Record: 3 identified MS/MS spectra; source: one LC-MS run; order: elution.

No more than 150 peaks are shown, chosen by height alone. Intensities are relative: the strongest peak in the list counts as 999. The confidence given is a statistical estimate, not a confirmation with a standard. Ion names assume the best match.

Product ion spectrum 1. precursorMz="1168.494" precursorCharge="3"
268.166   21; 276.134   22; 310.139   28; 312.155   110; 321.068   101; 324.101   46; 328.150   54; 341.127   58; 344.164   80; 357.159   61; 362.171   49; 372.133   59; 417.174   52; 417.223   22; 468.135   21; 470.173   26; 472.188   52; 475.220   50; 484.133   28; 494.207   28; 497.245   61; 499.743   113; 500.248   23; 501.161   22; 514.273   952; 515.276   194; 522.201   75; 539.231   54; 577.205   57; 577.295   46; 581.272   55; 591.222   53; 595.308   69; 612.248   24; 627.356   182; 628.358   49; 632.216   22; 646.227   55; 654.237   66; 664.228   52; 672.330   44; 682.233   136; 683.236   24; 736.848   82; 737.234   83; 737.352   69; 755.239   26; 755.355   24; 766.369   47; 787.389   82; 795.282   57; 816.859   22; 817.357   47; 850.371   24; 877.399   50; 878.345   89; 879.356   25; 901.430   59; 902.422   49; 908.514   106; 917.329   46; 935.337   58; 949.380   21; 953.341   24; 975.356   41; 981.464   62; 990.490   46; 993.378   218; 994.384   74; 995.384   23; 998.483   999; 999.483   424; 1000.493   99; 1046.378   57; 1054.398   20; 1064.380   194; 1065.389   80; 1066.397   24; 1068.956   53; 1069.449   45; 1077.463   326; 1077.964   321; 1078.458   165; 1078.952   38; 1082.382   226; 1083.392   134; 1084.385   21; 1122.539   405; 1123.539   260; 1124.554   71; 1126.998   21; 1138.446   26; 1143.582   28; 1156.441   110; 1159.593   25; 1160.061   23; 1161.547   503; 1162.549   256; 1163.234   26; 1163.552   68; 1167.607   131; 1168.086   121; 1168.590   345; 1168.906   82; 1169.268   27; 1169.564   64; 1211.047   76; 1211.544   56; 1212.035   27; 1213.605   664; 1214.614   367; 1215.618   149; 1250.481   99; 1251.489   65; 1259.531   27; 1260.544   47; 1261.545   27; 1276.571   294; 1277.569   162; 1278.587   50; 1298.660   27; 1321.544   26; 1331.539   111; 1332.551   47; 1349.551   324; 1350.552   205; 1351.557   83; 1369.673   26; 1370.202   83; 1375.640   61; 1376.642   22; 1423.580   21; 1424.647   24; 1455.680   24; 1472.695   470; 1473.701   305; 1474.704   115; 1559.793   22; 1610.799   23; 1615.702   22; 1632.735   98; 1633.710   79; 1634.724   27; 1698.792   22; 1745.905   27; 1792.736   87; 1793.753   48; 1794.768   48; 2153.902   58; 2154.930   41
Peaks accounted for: y(3) at 417.223, y(4) at 514.273, y(5) at 627.356, y(6) at 787.389, y(7) at 901.430, y(8) at 998.483, y(8) 2+ at 499.743, y(9) at 1161.547, y(9) 2+ at 581.272, y(10) at 1276.571, y(11) at 1375.640, y(12) at 1472.695, y(12) 2+ at 736.848, y(13) at 1632.735, y(13) 2+ at 816.859, y(14) at 1792.736, y(17) at 2153.902, y(17) 2+ at 1077.463, y(18) 2+ at 1126.998, y(20) 2+ at 1211.047, b(6) at 755.239, b(8) at 953.341, b(9) at 1082.382, b(11) at 1250.481, b(12) at 1349.551, y(4)-NH3 at 497.245, y(8)-NH3 at 981.464, y(10)-NH3 at 1259.531, y(12)-NH3 at 1455.680, y(13)-NH3 at 1615.702, y(17)-NH3 2+ at 1068.956, b(4)-H2O at 417.174, b(5)-H2O at 577.205, b(6)-H2O at 737.234, b(8)-H2O at 935.337, b(9)-H2O at 1064.380, b(12)-H2O at 1331.539, a(9) at 1054.398, internal PAV at 268.166, internal PTE-H2O at 310.139, internal PVD at 312.155, internal C(cam)C(cam) at 321.068, internal YC(cam) at 324.101, internal PTE at 328.150, internal C(cam)PV at 357.159, internal PTY at 362.171, internal PNC(cam) at 372.133, internal FC(cam)C(cam) at 468.135, internal C(cam)PVD at 472.188, internal PVDY at 475.220, internal YC(cam)C(cam) at 484.133, internal PTYC(cam) at 522.201, internal PTEPAV at 595.308, internal PTYC(cam)C(cam) at 682.233, y(8) 2+ 13C at 500.248, y(4) 13C at 515.276, y(5) 13C at 628.358, internal PTYC(cam)C(cam) 13C at 683.236, y(12) 2+ 13C at 737.352, y(13) 2+ 13C at 817.357, y(8) 13C at 999.483, y(8) 13C2 at 1000.493, b(9)-H2O 13C at 1065.389, b(9)-H2O 13C2 at 1066.397, y(17)-NH3 2+ 13C at 1069.449, y(17) 2+ 13C at 1077.964, y(17) 2+ 13C2 at 1078.458, y(17) 2+ 13C3 at 1078.952, b(9) 13C at 1083.392, y(9) 13C at 1162.549, y(9) 13C2 at 1163.552, y(20) 2+ 13C at 1211.544, b(11) 13C at 1251.489, y(10)-NH3 13C at 1260.544, y(10)-NH3 13C2 at 1261.545, y(10) 13C at 1277.569, b(12)-H2O 13C at 1332.551, b(12) 13C at 1350.552, b(12) 13C2 at 1351.557, y(11) 13C at 1376.642, y(12) 13C at 1473.701, y(12) 13C2 at 1474.704, y(14) 13C at 1793.753, y(14) 13C2 at 1794.768
Ranked matches: {"EGTFC(cam)C(cam)PTEPAVPTYC(cam)C(cam)PVDYPNC(cam)LPNQR via the M+1 peak": 0.99}
Order not fixed by the main ion series: E1-C6, P7-T8, P10-A11, P13-Y15, N27-R29

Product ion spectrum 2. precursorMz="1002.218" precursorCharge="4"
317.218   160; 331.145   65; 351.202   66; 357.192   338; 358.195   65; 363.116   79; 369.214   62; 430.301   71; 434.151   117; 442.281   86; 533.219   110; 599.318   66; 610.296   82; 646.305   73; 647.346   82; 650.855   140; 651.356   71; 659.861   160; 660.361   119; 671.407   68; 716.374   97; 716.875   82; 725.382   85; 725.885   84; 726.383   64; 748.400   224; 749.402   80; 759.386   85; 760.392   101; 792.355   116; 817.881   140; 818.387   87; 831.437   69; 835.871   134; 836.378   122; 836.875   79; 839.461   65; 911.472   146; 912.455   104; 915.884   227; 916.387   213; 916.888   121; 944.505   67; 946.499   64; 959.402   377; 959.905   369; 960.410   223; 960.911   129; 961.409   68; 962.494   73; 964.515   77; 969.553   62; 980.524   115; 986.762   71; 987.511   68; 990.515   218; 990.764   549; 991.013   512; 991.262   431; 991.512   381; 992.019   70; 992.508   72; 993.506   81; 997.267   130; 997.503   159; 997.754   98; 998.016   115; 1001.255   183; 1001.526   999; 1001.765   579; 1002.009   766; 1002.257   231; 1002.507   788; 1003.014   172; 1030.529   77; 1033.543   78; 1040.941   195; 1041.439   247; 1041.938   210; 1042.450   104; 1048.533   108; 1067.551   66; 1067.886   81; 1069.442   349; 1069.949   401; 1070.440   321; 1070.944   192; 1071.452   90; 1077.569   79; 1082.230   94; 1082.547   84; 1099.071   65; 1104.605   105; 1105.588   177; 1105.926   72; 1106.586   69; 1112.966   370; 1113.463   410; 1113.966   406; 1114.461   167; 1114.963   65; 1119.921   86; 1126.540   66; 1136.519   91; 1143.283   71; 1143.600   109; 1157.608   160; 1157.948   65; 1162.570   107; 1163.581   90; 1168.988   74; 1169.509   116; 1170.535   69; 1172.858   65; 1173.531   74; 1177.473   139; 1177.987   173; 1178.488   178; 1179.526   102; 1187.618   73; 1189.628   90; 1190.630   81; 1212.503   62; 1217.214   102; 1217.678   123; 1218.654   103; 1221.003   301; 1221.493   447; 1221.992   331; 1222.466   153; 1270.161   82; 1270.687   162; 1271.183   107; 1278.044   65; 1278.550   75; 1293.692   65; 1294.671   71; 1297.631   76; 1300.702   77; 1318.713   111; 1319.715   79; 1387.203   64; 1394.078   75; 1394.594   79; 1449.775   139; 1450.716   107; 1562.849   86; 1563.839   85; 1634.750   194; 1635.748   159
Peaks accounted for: y(3) at 317.218, y(4) at 430.301, y(6) at 647.346, y(7) at 748.400, y(8) at 911.472, y(9) at 1048.533, y(10) at 1162.570, y(14) 2+ at 792.355, y(15) 2+ at 835.871, y(16) 2+ at 915.884, y(17) 2+ at 959.402, y(18) 2+ at 1040.941, y(19) 2+ at 1069.442, y(20) 2+ at 1112.966, y(21) 2+ at 1177.473, y(22) 2+ at 1221.003, b(3) at 357.192, b(5) at 599.318, b(10) at 1104.605, b(11) at 1217.678, b(12) at 1318.713, b(12) 2+ at 659.861, b(13) at 1449.775, b(13) 2+ at 725.382, b(14) at 1562.849, y(9)-H2O at 1030.529, y(11)-H2O 2+ at 646.305, y(21)-NH3 2+ at 1168.988, y(22)-NH3 2+ at 1212.503, b(12)-H2O at 1300.702, b(12)-H2O 2+ at 650.855, b(13)-H2O 2+ at 716.374, internal GC(cam)I at 331.145, b(3) 13C at 358.195, b(12)-H2O 2+ 13C at 651.356, b(12) 2+ 13C at 660.361, b(13)-H2O 2+ 13C at 716.875, b(13) 2+ 13C at 725.885, b(13) 2+ 13C2 at 726.383, y(7) 13C at 749.402, y(15) 2+ 13C at 836.378, y(15) 2+ 13C2 at 836.875, y(16) 2+ 13C at 916.387, y(16) 2+ 13C2 at 916.888, y(17) 2+ 13C at 959.905, y(17) 2+ 13C2 at 960.410, y(17) 2+ 13C3 at 960.911, y(18) 2+ 13C at 1041.439, y(18) 2+ 13C2 at 1041.938, y(19) 2+ 13C at 1069.949, y(20) 2+ 13C at 1113.463, y(20) 2+ 13C2 at 1113.966, y(20) 2+ 13C3 at 1114.461, y(10) 13C at 1163.581, b(12) 13C at 1319.715, b(14) 13C at 1563.839
Ranked matches: {"LGWIEGPTHLLTMLSESGYSC(cam)SGGC(cam)FNHYTGC(cam)IIGK via the M+3 peak": 0.99}
Order not fixed by the main ion series: L1-W3, I4-E5, G6-L10, G23-F26, G31-C32, I34-K36

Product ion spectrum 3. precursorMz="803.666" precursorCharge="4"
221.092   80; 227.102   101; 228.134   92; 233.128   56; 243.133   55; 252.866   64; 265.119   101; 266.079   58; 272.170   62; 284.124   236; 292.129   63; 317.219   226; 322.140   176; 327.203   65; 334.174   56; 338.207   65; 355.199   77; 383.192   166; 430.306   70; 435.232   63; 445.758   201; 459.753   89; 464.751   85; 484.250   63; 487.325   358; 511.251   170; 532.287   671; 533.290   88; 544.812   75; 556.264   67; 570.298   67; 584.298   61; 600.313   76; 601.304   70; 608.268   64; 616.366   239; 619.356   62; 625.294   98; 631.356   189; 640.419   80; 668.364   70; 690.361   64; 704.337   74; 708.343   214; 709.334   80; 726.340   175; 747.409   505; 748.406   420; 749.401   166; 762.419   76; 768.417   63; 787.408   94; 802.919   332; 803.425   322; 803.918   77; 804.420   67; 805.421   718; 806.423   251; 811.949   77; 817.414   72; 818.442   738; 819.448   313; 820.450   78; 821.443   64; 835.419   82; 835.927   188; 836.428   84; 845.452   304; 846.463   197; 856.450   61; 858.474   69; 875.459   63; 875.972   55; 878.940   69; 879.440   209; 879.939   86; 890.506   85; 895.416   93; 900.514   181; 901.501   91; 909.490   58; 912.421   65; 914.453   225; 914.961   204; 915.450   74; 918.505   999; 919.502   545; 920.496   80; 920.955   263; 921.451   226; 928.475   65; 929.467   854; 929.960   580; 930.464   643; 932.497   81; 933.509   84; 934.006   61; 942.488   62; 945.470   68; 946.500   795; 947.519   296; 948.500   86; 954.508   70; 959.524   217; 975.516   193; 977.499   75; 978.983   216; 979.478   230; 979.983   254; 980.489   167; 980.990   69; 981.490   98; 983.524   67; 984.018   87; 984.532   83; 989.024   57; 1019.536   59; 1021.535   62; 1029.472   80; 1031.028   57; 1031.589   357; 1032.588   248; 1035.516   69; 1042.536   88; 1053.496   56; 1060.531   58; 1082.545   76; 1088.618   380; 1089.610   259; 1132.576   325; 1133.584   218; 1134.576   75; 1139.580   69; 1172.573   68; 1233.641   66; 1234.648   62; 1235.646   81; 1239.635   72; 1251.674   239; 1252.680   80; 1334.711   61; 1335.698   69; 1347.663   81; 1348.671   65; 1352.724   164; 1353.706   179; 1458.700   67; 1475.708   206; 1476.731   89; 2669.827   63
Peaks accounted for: y(3) at 317.219, y(4) at 430.306, y(5) at 487.325, y(6) at 616.366, y(7) at 747.409, y(8) at 818.442, y(9) at 946.500, y(10) at 1132.576, y(11) at 1233.641, y(12) at 1347.663, y(13) at 1475.708, y(17) 2+ at 929.467, b(4) at 435.232, b(6) at 619.356, b(8) at 805.421, b(9) at 918.505, b(9) 2+ at 459.753, b(10) at 1031.589, b(11) at 1088.618, b(11) 2+ at 544.812, b(12) at 1251.674, b(13) at 1352.724, b(19) 2+ at 989.024, y(9)-H2O at 928.475, y(9)-H2O 2+ at 464.751, y(13)-NH3 at 1458.700, y(17)-NH3 2+ at 920.955, b(8)-H2O at 787.408, b(13)-H2O at 1334.711, b(20)-NH3 2+ at 1031.028, a(9) at 890.506, internal GY at 221.092, internal PE at 227.102, internal VQ at 228.134, internal YT at 265.119, internal PEG at 284.124, internal GYT at 322.140, internal IGY at 334.174, internal PEGV at 383.192, internal PEGVQ at 511.251, internal PEGVQN at 625.294, b(8) 13C at 806.423, y(8) 13C at 819.448, y(8) 13C2 at 820.450, b(9) 13C at 919.502, y(17)-NH3 2+ 13C at 921.451, b(10) 13C at 1032.588, y(10) 13C at 1133.584, y(11) 13C at 1234.648, y(11) 13C2 at 1235.646, b(12) 13C at 1252.680, y(12) 13C at 1348.671
Ranked matches: {"LPHSIAEGIIGYTPEGVQNTWQAMEGLVAK via the M+2 peak": 0.98}
Order not fixed by the main ion series: L1-S4, I5-A6, E7-G8, P14-V17, V28-K30

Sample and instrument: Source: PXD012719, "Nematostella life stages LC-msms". The sample analysed here came from Nematostella vectensis. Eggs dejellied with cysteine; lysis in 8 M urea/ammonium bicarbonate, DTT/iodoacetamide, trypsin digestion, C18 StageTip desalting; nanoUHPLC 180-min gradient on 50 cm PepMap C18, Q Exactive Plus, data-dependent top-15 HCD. The digestion used trypsin. Fragmentation method: HCD.